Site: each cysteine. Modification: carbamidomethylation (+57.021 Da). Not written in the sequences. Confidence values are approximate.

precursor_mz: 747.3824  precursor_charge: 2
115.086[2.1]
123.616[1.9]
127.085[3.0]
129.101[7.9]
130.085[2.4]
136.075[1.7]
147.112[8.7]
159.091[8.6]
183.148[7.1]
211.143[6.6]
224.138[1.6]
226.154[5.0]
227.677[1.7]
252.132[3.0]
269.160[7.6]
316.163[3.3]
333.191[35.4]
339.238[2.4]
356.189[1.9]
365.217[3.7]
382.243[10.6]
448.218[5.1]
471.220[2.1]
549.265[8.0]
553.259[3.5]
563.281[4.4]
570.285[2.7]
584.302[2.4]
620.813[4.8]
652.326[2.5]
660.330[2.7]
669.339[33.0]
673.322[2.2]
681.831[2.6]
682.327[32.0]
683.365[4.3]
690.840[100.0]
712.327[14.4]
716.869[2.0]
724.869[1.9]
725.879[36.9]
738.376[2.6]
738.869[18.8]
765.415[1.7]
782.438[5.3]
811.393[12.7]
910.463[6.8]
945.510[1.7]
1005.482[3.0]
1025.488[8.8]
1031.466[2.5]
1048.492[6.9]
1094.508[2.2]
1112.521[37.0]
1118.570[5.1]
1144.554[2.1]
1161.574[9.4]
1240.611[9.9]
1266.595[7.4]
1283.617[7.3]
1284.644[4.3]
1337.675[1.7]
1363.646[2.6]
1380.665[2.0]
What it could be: {"IPK[Carbamyl]SDVVYTDWK": 0.90}
Mods: carbamylation on K3; Calculated monoisotopic mass: 1492.7562 Da; Explained intensity: 73%; Cleavages seen: 11 of 11; Protein's organism: Homo sapiens; Neutral mass: 1492.750 Da; Stretches of unproven order: none
Identified fragments: y1 = 147.11; y2 = 333.19; y3 = 448.22; y4 = 549.27; y5 = 712.33; y6 = 811.39; y7 = 910.46; y8 = 1025.49; y9 = 1112.52; y10 = 1283.62; y11 = 1380.67; y11^2 = 690.84; b2 = 211.14; b3 = 382.24; b5 = 584.30; b6 = 683.37; b7 = 782.44; b10 = 1161.57; y1-H2O = 129.10; y1-NH3 = 130.09; y2-NH3 = 316.16; y9-H2O = 1094.51; y10-NH3 = 1266.60; y11-NH3 = 1363.65; y11-H2O^2 = 681.83; y11-NH3^2 = 682.33; b3-NH3 = 365.22; b7-NH3 = 765.42; b10-NH3 = 1144.55; a2 = 183.15; precursor-H2O^2 = 738.38; precursor-NH3^2 = 738.87; int(PK[Carbamyl]) = 269.16; int(PK[Carbamyl]S) = 356.19; int(PK[Carbamyl]SD) = 471.22; int(PK[Carbamyl]SDV) = 570.29; Imm-Y = 136.08; Imm-W = 159.09

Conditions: The sample comes from Homo sapiens. Recorded for this sample: material: colon biopsy tissue; clinical group: severe ulcerative colitis; treatment: none (no infliximab history). The proteins were cleaved with trypsin. MS2 spectra: HCD, acquired on Orbitrap Exploris 480.